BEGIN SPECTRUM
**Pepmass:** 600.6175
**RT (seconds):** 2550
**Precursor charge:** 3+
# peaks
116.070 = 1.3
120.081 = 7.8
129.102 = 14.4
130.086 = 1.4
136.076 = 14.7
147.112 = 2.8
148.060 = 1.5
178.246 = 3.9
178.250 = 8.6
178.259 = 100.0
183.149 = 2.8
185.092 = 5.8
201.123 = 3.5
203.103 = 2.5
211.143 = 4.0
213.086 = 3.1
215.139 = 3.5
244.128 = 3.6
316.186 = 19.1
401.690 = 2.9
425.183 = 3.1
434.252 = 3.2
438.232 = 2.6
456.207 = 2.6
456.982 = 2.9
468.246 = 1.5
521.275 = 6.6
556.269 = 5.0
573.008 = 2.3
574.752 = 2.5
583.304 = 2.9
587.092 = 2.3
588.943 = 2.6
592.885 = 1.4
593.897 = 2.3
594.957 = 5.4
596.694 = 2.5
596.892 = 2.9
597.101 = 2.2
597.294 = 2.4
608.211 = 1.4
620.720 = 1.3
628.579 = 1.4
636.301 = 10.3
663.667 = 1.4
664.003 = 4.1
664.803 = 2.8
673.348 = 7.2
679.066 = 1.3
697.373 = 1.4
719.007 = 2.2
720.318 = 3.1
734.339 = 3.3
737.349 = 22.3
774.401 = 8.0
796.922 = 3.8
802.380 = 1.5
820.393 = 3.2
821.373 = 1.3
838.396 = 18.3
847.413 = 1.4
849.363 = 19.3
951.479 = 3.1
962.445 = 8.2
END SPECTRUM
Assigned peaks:
147.112  y1 +K
521.275  y4 +NM(ox)L
636.301  y5 +D
737.349  y6 +T
838.396  y7 +T
951.479  y8 +L
213.086  b2 +DP
456.207  b4 +DK
720.318  b6 +TY
849.363  b7 +E
425.183  b7(2+)
962.445  b8 +L
129.102  y1-18
130.086  y1-17
673.348  y6-64
774.401  y7-64
820.393  y7-18
821.373  y7-17
185.092  a2
316.186  int(LTT)
734.339  int(PDKTYE)
136.076  Y immonium
Putative peptide: DPDKTYELTTDNM(ox)LK
P(correct): 0.99
Competing matches: none close
PTMs: oxidation on M13 | Calculated monoisotopic mass: 1798.8295 Da | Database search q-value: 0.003 | Organism: Homo sapiens | Stretches of unproven order: D1-P2, D3-K4, T5-Y6, N12-L14

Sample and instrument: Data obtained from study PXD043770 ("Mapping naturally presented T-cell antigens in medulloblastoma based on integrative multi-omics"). The sample derives from Homo sapiens. Tissue lysed in CHAPS buffer; HLA-I (W6/32) and HLA-II (Tü39/L243) immunoaffinity purification, TFA elution, ultrafiltration; some ZipTip C18 desalted, others direct injection; label-free DDA on Orbitrap Fusion Lumos. The sample: material: brain tumor tissue; clinical group: medulloblastoma; extract: HLA class II immunoprecipitation (Tü39 and L243). No protease digestion was performed before the peptides were measured. Instrument and fragmentation method: Orbitrap Fusion Lumos, HCD.